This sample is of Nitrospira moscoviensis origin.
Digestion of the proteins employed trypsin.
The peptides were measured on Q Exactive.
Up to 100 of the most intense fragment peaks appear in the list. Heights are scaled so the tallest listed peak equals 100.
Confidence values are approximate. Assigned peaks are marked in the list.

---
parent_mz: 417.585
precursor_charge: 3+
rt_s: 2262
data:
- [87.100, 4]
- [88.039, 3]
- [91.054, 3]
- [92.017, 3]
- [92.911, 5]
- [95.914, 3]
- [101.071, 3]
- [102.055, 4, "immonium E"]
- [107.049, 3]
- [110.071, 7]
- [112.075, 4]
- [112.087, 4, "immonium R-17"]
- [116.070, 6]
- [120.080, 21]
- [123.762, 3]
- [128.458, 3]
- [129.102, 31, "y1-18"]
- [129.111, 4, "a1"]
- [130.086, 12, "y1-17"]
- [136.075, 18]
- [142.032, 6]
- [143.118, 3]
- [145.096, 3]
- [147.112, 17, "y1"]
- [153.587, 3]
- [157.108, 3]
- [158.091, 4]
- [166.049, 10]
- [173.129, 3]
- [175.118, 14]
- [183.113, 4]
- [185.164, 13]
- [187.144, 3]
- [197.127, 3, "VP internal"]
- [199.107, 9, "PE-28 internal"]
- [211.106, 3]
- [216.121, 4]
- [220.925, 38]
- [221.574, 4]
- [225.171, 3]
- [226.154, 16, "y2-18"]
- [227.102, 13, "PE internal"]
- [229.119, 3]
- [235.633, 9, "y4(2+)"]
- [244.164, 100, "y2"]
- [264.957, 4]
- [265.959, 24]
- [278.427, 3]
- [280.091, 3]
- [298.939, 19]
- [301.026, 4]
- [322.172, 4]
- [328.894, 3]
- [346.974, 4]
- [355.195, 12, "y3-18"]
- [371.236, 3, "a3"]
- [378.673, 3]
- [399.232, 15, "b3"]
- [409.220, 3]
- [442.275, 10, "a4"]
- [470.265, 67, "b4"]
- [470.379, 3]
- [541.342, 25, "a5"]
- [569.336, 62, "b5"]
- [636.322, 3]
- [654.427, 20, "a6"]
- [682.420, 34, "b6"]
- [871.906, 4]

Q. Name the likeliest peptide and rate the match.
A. {"RLEAVIVPEPK": "99%"}